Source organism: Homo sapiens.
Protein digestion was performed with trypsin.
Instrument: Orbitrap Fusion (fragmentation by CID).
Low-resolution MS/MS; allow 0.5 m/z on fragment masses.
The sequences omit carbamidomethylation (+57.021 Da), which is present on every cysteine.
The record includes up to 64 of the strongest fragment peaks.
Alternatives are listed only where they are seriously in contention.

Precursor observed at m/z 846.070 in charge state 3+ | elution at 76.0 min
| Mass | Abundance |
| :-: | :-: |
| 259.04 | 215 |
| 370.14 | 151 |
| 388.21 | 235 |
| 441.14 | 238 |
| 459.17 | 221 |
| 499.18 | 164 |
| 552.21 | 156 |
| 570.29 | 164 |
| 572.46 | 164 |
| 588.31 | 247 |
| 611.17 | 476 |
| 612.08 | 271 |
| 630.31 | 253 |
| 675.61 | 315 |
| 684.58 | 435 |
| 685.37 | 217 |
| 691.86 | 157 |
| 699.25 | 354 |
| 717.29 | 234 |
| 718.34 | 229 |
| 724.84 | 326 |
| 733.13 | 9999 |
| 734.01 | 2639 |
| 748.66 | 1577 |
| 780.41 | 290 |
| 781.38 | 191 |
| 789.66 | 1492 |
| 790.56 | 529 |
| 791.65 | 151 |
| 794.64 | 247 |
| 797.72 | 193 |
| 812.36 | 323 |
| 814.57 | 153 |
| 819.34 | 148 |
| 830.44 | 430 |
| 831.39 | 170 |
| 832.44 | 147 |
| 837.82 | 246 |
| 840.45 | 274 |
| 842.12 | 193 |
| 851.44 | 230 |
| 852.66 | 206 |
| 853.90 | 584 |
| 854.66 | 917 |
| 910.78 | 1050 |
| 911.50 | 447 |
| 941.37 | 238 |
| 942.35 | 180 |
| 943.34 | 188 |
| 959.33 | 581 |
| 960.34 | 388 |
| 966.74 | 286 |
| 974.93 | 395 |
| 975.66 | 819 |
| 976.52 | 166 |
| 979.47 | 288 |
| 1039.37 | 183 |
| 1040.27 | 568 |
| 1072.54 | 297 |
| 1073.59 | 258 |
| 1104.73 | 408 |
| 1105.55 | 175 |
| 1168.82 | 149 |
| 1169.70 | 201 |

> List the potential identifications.
EAEEEELEIPPQYQAGGSGIHRP, probability 99%

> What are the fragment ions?
y8 780.41; y9 851.44; y13^2+ 684.58; y14^2+ 733.13; y15^2+ 789.66; y16^2+ 853.90; y17^2+ 910.78; y18^2+ 974.93; b4 459.17; b5 588.31; b6 717.29; b7 830.44; b8 959.33; b9 1072.54; b10 1169.70; b4-H2O 441.14; b6-H2O 699.25; b7-H2O 812.36; b8-H2O 941.37; b7 iso1 831.39; b8-H2O iso1 942.35; b8 iso1 960.34

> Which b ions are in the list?
b4, b5, b6, b7, b8, b9 and b10.

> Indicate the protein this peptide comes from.
RRP12-like protein (RRP12, Q5JTH9), residues 1200 to 1222.

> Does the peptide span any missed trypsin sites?
No site was missed.

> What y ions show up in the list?
y8, y9, y13, y14, y15, y16, y17 and y18.